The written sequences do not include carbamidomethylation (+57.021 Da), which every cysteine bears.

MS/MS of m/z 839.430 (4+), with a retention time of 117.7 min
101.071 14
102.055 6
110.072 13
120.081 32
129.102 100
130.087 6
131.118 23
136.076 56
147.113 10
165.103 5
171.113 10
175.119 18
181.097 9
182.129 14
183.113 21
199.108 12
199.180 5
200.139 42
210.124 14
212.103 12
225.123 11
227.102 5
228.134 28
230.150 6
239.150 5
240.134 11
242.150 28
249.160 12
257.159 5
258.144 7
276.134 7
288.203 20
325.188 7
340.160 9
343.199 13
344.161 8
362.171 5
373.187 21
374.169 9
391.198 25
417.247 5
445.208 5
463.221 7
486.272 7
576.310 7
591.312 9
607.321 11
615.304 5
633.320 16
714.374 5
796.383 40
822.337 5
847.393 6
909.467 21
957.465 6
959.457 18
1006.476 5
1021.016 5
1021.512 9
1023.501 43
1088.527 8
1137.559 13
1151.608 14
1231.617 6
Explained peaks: 136.076 is immonium Y | 796.383 is y6 | 120.081 is b2-NH3++ | 391.198 is internal NIY | 909.467 is y7 | 288.203 is y2 | 175.119 is y1 | 633.320 is y5 | 1151.608 is y9 | 101.071 is immonium Q | 343.199 is internal LQT | 1021.512 is y16++ isotope | 325.188 is internal LQT-H2O | 576.310 is y9++ | 102.055 is immonium E | 1021.016 is y16++ | 417.247 is y3 | 1006.476 is y8-NH3 | 239.150 is b2-NH3 | 615.304 is y5-H2O
Top hit: RVDAENRLQTMKEELDFQKNIYSEELR (high, 90%)
Intensity explained: 34%; From protein: Prelamin-A/C (LMNA, P02545); Protein positions: 190-216; Protein's organism: Homo sapiens

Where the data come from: Species sampled: Homo sapiens. Sample details: material: peripheral blood mononuclear cells; treatment: inflammatory stimulation; extract: nuclear proteins; method: Q Exactive LC-MS/MS. Protease: trypsin. Fragmented using HCD.